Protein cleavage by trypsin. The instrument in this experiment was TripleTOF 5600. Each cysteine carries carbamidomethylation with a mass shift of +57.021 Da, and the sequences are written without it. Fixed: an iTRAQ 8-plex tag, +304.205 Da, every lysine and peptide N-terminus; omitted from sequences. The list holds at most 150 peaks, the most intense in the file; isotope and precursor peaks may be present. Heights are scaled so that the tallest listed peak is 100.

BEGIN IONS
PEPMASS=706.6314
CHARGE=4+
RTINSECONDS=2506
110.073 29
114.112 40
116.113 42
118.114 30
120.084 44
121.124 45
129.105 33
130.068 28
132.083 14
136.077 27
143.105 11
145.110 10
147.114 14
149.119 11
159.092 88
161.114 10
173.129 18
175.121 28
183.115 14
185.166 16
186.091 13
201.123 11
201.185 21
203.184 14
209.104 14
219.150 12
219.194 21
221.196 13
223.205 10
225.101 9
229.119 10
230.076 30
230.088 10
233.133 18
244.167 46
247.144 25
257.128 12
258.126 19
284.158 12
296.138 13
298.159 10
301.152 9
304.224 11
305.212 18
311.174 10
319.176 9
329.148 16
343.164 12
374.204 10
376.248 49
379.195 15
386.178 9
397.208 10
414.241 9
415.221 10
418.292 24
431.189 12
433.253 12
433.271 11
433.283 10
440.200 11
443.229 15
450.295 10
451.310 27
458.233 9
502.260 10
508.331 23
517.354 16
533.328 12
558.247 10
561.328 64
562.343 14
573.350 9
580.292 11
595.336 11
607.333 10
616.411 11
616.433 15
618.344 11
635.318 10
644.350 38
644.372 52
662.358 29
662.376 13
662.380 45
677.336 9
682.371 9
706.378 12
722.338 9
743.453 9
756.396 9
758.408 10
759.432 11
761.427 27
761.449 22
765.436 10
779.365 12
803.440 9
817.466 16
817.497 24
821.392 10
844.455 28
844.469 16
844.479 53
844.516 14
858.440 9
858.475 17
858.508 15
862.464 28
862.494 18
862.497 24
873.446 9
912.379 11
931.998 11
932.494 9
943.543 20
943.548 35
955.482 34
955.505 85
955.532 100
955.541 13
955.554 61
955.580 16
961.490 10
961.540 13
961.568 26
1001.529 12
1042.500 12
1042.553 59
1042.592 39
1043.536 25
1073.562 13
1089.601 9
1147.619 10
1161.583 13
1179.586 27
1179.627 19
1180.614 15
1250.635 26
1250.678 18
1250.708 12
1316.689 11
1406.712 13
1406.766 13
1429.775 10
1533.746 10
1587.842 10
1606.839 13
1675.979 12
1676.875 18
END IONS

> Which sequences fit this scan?
1. AGQTVTVWAAGAGVAHSPPSTLVWR, probability 99%

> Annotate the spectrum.
175.121 = y1 +R, 573.350 = y4 +LVW, 761.427 = y6 +ST, 858.475 = y7 +P, 955.532 = y8 +P, 1042.553 = y9 +S, 1179.627 = y10 +H, 1250.678 = y11 +A, 1406.766 = y13 +GV, 803.440 = y16++ +AGA, 1676.875 = y17 +A, 931.998 = y18++ +W, 376.248 = b1 +A, 433.271 = b2 +G, 561.328 = b3 +Q, 662.376 = b4 +T, 761.449 = b5 +V, 862.494 = b6 +T, 961.568 = b7 +V, 1147.619 = b8 +W, 1587.842 = y16-H2O, 644.372 = b4-H2O, 844.479 = b6-H2O, 943.548 = b7-H2O, 1316.689 = b24-NH3++, 533.328 = a3, 296.138 = int(AHS), 110.073 = immonium H, 159.092 = immonium W, 305.212 = tag ion, 114.112 = tag reporter, 116.113 = tag reporter, 118.114 = tag reporter, 932.494 = y18++ isotope

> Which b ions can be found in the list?
b1, b2, b3, b4, b5, b6, b7 and b8.

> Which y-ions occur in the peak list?
y1, y4, y6, y7, y8, y9, y10, y11, y13, y16, y17 and y18.

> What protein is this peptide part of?
Lamin B2 (LMNB2, A0ABI7YKX7), residues 608 to 632.